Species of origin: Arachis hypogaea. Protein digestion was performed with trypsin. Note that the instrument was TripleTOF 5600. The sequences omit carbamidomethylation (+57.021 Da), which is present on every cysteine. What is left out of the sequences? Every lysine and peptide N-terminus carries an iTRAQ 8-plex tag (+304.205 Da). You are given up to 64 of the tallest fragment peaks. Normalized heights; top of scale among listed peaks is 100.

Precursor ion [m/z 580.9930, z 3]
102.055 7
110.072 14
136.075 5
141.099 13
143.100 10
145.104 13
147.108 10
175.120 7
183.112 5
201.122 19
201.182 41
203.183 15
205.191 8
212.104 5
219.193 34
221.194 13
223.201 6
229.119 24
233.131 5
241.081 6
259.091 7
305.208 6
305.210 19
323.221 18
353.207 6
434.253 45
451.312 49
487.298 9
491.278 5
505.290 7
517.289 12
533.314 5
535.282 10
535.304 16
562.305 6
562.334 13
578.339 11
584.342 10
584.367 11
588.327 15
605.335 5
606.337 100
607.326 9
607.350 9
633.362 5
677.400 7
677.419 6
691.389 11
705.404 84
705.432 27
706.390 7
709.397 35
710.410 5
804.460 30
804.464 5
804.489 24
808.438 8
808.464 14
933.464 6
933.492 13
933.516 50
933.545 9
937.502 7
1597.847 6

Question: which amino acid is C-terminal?
K, lysine.

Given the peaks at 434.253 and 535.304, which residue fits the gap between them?
Gap: 101.051 | Match: threonine (T) | Residue mass: 101.048

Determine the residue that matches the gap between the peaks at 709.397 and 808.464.
Delta = 99.067; match: valine (V) (residue mass 99.068).

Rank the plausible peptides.
ETAVVEVEEK
Estimated probability: 99%
Could also be: none in contention

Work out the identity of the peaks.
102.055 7 imm E
110.072 14 none
136.075 5 none
141.099 13 none
143.100 10 none
145.104 13 none
147.108 10 none
175.120 7 none
183.112 5 none
201.122 19 internal-VE-CO
201.182 41 none
203.183 15 none
205.191 8 none
212.104 5 none
219.193 34 none
221.194 13 none
223.201 6 none
229.119 24 internal-VE
233.131 5 none
241.081 6 internal-EE-H2O
259.091 7 internal-EE
305.208 6 none
305.210 19 cleaved tag
323.221 18 none
353.207 6 none
434.253 45 b1
451.312 49 y1
487.298 9 none
491.278 5 none
505.290 7 none
517.289 12 b2-H2O
533.314 5 none
535.282 10 none
535.304 16 b2
562.305 6 none
562.334 13 none
578.339 11 a3
584.342 10 none
584.367 11 none
588.327 15 b3-H2O
605.335 5 none
606.337 100 b3
607.326 9 none
607.350 9 none
633.362 5 none
677.400 7 none
677.419 6 none
691.389 11 y3-H2O
705.404 84 b4
705.432 27 none
706.390 7 none
709.397 35 y3
710.410 5 none
804.460 30 none
804.464 5 none
804.489 24 b5
808.438 8 none
808.464 14 y4
933.464 6 none
933.492 13 none
933.516 50 b6
933.545 9 none
937.502 7 y5
1597.847 6 none